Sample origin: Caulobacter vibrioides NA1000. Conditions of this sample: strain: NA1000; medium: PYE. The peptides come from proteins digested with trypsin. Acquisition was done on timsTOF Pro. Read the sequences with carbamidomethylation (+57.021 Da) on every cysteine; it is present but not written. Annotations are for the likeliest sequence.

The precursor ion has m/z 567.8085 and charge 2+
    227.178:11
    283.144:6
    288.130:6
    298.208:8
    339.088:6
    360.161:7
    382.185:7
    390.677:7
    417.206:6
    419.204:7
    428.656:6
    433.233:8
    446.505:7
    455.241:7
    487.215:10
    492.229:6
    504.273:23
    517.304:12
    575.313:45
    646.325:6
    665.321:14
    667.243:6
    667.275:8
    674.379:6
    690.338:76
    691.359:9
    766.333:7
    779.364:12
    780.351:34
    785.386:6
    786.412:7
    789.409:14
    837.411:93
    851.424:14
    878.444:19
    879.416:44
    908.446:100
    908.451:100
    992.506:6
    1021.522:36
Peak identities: 433.23 y5, 504.27 y6, 575.31 y7, 690.34 y8, 837.41 y9, 419.20 y9^2, 908.45 y10, 1021.52 y11, 227.18 b2, 298.21 b3
Proposed peptides:
1. LLAFDAATGAGK - very high
Modifications: none | Molecular formula: C51H83N13O16 | Precursor mass error: -5.0 ppm | Intensity explained: 50% | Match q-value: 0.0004 | Precursor neutral mass: 1133.602 Da